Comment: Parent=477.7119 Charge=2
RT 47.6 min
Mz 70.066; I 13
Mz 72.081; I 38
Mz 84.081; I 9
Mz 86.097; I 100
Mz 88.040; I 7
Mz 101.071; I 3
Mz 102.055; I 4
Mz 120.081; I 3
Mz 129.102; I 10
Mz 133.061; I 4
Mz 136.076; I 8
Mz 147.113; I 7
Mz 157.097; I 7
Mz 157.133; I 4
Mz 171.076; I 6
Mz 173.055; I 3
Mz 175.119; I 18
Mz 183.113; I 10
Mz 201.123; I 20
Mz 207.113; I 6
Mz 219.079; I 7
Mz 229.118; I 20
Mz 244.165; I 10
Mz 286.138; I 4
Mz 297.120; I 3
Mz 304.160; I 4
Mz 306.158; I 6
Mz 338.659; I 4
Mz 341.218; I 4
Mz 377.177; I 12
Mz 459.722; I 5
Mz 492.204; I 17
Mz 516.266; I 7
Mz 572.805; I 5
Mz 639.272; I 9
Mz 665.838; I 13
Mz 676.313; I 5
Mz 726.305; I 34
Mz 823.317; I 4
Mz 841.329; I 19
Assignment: LDSFDSDR
Certainty: very strong
Modifications: none
Matched intensity: 56%
Cleavages seen: 6 of 7
From protein: AP-4 complex subunit mu (AP4M, Q9SB50)
Neutral mass: 953.409 Da
Fragment matches: 175.12 y1; 377.18 y3; 492.20 y4; 639.27 y5; 726.31 y6; 841.33 y7; 229.12 b2; 823.32 y7-H2O; 201.12 a2; 86.10 immonium L/I; 88.04 immonium D; 120.08 immonium F

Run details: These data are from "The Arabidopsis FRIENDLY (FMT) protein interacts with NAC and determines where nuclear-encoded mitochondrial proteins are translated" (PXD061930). The biological source of the sample is Arabidopsis thaliana. The study asks which proteins are near the Arabidopsis FRIENDLY (FMT) protein during translation, using TurboID proximity labelling. Seedlings expressing Turbo-FMT or the Turbo-YFP control were labelled with biotin, with or without prior cycloheximide to block translation. Biotinylated proteins were purified and identified by LC-MS/MS. Sample details: material: seedlings; time: 8 days growth, 6 h biotin labelling; medium: liquid medium; extract: streptavidin-purified biotinylated proteins, on-bead trypsin digest. Digestion: trypsin. Instrument | Q Exactive Plus.